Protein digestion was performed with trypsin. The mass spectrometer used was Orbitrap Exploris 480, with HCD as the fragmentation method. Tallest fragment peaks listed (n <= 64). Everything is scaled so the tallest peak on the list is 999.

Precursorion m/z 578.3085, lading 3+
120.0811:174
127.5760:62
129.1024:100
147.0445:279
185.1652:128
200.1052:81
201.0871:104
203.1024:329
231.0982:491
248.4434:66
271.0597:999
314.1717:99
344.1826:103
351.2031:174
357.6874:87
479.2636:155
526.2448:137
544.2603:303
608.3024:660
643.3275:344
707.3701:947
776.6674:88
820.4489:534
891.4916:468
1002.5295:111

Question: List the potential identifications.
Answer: TEIAEVAQALVEQGFK
Confidence: 99%

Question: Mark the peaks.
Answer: 120.0811 = imm F; 129.1024 = y1-H2O; 201.0871 = internal AE; 203.1024 = a2; 231.0982 = b2; 314.1717 = internal EIA; 344.1826 = b3; 351.2031 = y3; 479.2636 = y4; 526.2448 = b5-H2O; 544.2603 = b5; 608.3024 = y5; 643.3275 = b6; 707.3701 = y6; 820.4489 = y7; 891.4916 = y8; 1002.5295 = y9-NH3

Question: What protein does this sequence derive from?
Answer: Short-chain dehydrogenase/reductase SDR (Pden_3580, A1B804), residues 46 to 61.

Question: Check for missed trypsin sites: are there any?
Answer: The peptide contains none.